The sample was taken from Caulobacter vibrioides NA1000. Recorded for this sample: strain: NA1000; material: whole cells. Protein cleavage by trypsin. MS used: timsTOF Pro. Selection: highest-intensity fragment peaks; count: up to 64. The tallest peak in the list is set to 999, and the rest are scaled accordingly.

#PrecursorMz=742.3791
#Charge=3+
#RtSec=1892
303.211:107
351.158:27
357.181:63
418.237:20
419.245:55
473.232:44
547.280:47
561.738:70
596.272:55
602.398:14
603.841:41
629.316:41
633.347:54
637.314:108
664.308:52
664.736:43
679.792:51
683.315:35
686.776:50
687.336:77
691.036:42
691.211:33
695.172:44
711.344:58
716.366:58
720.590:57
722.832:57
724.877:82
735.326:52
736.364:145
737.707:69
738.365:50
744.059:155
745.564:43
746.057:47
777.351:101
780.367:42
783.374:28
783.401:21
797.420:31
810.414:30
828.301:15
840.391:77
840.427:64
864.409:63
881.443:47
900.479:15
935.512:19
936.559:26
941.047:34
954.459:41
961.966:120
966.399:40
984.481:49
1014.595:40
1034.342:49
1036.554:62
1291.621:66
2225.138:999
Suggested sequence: QGRPPLGVEIC[Carbamidomethyl]LKDDEDKR, probability 0.90
PTMs: carbamidomethylation on C11
Intensity explained: 16%
Protein: 3-methylmercaptopropionyl-CoA ligase (CCNA_00970, A0A0H3C895)
Location: 367-385
Protein's organism: Caulobacter vibrioides
Fragment assignments: 303.211: y(2), 418.237: y(3), 547.280: y(4), 1291.621: y(10), 961.966: b(17)²⁺, 637.314: y(10)-H2O²⁺, 780.367: y(13)-NH3²⁺, 736.364: precursor-H2O³⁺